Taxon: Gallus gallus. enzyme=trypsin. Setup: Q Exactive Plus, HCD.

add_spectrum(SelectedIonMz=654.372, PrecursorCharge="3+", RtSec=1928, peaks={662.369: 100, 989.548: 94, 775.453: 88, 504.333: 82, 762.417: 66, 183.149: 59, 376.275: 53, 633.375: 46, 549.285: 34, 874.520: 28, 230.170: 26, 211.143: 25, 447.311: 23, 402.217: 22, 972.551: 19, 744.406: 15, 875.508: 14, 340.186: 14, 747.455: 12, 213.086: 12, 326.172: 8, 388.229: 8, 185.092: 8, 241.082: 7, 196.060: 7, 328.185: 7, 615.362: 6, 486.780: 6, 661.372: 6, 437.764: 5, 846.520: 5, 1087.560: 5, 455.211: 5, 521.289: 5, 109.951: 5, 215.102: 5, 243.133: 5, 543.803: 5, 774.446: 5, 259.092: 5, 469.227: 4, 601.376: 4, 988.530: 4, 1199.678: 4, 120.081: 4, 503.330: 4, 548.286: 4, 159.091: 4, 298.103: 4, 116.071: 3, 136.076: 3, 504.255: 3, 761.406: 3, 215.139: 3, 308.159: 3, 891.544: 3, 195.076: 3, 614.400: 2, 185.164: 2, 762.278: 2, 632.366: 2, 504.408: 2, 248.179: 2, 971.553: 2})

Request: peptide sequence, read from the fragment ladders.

The precursor ion at m/z 654.372 carries charge 3+, so its neutral mass is 1960.094 Da.

y series, read from the C-terminus, beginning at water plus a proton (19.018):
y1 376.275: +357.257 = K(+229.16)
y2 447.311: +71.036 = A
y3 504.333: +57.022 = G
y4 633.375: +129.042 = E
y5 762.417: +129.042 = E
y6 875.508: +113.091 = L/I
y7 972.551: +97.043 = P
End of the y ladder to MH+: 988.55 = a gap (residues unknown)

b series, read from the N-terminus, starting from a proton (1.007):
b2 402.217: +401.210 = a mass that would fit D + G, after taking off the terminal +229.16
b3 549.285: +147.068 = F
b4 662.369: +113.084 = L/I
b5 775.453: +113.084 = L/I
b6 874.520: +99.067 = V
b7 989.548: +115.028 = D
b9 1199.678: +210.130 = a mass that would fit L/I + P

Sequence with mass gaps: [gap 401.210]FLLVDPLEEGAK[TMT6plex]. I and L are not distinguished.

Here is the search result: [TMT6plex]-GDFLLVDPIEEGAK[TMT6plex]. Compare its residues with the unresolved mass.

[TMT6plex]-GD accounts for the 401.210 gap (calc. 401.211).
Whole peptide: calculated 1960.092 Da, measured 1960.094.

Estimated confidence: 99%
Identified fragments:
y1	376.275
y2	447.311
y3	504.333
y4	633.375
y5	762.417
y6	875.508
y7	972.551
y7^2+	486.780
b2	402.217
b3	549.285
b4	662.369
b5	775.453
b6	874.520
b7	989.548
b9	1199.678
y4-18	615.362
y5-18	744.406
a3	521.289
a5	747.455
internal PI-28	183.149
internal DP-28	185.092
internal PI	211.143
internal DP	213.086
internal VD	215.102
internal IE-28	215.139
internal EE-18	241.082
internal IE	243.133
internal EE	259.092
internal DPI	326.172
internal LVD	328.185
internal PIE	340.186
internal DPIE	455.211
internal PIEE	469.227
Imm-F	120.081
intact tag	230.170